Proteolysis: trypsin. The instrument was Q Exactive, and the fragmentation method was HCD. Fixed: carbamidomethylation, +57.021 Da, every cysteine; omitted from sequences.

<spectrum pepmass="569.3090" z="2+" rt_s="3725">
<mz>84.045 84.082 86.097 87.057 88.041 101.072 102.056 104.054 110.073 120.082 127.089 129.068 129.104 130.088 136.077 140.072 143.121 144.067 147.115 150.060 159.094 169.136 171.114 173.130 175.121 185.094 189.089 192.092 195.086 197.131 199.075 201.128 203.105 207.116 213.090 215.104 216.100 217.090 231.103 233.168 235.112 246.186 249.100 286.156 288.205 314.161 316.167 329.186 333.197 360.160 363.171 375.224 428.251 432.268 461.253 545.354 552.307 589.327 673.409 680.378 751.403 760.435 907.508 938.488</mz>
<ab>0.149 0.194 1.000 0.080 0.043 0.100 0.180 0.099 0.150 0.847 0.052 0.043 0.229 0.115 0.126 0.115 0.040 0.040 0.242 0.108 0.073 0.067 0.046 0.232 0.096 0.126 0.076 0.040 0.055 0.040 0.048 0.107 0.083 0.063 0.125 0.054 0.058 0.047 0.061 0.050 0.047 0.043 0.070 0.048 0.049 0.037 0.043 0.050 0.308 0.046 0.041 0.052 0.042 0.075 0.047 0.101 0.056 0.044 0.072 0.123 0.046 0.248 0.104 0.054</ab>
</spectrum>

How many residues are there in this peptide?
The peptide has 9 residues.

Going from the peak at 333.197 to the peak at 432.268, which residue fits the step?
Observed 99.071, residue mass 99.068, matched to valine (V).

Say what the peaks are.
{"immonium E-H2O": 84.045, "immonium K-NH3": 84.082, "immonium L/I": 86.097, "immonium Q": 101.072, "a1": 102.056, "immonium F": 120.082, "y1-H2O": 129.104, "y1-NH3": 130.088, "y1": 147.115, "immonium W": 159.094, "a2": 203.105, "int(FS-CO)": 207.116, "b2-H2O": 213.090, "int(SQ)": 216.100, "b2": 231.103, "int(FS)": 235.112, "y2-NH3": 316.167, "int(SQL)": 329.186, "y2": 333.197, "b3-H2O": 360.160, "int(FSQ)": 363.171, "y3": 432.268, "y4": 545.354, "y5": 673.409, "y6": 760.435, "y7": 907.508}

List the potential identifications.
ETFSQLVWK (prob. 99%)

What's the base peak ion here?
m/z 86.097 corresponds to immonium L/I, i.e. the immonium ion of leucine or isoleucine.

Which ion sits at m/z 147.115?
m/z 147.115 is identified as y1, representing the last residue (K), charge 1+.